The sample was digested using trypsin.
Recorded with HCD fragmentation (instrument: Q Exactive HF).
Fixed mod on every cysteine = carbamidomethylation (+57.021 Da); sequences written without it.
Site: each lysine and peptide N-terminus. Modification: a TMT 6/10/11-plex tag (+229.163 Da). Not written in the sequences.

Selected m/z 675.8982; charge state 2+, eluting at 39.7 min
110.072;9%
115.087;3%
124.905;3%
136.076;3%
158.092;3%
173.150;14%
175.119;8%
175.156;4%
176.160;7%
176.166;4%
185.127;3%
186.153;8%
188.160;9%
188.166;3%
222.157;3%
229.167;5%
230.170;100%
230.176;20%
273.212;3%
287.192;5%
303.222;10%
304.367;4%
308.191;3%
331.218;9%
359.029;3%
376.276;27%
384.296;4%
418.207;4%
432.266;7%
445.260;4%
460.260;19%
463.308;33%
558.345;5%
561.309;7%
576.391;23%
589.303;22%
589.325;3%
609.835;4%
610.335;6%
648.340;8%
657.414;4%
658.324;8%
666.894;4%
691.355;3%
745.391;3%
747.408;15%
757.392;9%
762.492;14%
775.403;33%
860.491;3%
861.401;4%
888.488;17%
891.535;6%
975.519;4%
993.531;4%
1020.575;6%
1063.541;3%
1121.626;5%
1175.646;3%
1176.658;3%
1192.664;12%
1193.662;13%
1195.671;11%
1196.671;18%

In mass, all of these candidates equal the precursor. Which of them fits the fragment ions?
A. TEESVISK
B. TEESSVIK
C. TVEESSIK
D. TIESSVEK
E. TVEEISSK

The answer is A.

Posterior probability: 0.99
Matched peaks: 230.170 = intact tag, 303.222 = a1, 331.218 = b1, 376.276 = y1, 432.266 = a2, 460.260 = b2, 463.308 = y2, 561.309 = a3, 576.391 = y3, 589.303 = b3, 658.324 = b4-H2O, 666.894 = precursor-H2O 2+, 747.408 = a5, 757.392 = b5-H2O, 762.492 = y5, 775.403 = b5, 860.491 = a6, 888.488 = b6, 891.535 = y6, 975.519 = b7, 1020.575 = y7